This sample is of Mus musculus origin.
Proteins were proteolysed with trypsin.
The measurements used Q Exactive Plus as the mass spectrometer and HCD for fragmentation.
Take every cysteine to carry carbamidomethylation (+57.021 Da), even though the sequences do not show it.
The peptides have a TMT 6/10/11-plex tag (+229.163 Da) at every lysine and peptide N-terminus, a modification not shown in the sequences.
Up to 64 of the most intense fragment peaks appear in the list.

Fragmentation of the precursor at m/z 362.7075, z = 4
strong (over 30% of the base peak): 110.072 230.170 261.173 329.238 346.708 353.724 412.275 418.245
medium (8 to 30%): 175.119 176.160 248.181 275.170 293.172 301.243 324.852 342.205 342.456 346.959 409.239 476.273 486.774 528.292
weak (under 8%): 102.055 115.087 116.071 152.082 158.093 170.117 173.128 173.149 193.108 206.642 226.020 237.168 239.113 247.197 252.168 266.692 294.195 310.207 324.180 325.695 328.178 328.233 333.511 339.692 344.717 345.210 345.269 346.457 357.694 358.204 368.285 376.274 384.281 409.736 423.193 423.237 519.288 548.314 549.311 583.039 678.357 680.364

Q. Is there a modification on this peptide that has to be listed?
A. Yes, it is modified: oxidation on M2.

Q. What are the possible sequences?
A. VM(ox)HESSKR
Confidence in the match: very strong

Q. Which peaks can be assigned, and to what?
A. 102.06 immonium E | 110.07 immonium H | 158.09 y(1)-NH3 | 175.12 y(1) | 230.17 whole tag | 266.69 y(2)++ | 301.24 a(1) | 310.21 y(3)++ | 324.85 y(6)+++ | 329.24 b(1) | 344.72 y(4)-H2O++ | 345.21 y(4)-NH3++ | 346.71 p-CH4SO++++ | 346.96 p-CH4SO++++ M+1 | 353.72 y(4)++ | 358.20 p-H2O++++ | 409.24 y(5)-H2O++ | 409.74 y(5)-NH3++ | 412.28 b(2)-CH4SO | 418.25 y(5)++ | 476.27 b(2) | 486.77 y(6)++

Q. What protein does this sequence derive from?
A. Bridging integrator 2 (Bin2, D3Z6Q9), residues 73 to 80.

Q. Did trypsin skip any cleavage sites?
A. Uncut after K7; total 1.

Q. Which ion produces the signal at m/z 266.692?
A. At m/z 266.692: y(2)++, corresponding to the last 2 residues (KR), charge 2+.

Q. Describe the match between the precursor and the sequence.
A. Taking 362.7077 as the calculated m/z, the error equals -0.7 ppm.